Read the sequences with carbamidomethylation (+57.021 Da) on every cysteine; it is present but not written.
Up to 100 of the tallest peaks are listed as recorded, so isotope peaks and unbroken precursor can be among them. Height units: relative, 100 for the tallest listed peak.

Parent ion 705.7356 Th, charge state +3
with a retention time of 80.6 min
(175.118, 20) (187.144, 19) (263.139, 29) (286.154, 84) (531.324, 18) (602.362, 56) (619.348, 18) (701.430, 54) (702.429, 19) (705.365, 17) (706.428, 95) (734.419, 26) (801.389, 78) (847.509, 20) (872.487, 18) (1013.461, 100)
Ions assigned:
  175.118 y1
  531.324 y5
  602.362 y6
  701.430 y7
  734.419 b6
  847.509 b7
  706.428 a6
  702.429 y7 M+1
Interpretation: IHQIELIPNDQLVAVISGR
Confidence: highly likely, 90%
Mods: none | Molecular formula: C94H159N27O28 | Monoisotopic mass: 2114.1848 Da | Precursor mass error: +0.1 ppm | Share of listed intensity explained: 46% | Bonds covered: 6 of 18 | Neutral mass: 2114.185 Da

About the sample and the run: Source organism: Homo sapiens. Protease for the digest: trypsin. Instrument = Q Exactive HF; fragmentation = HCD.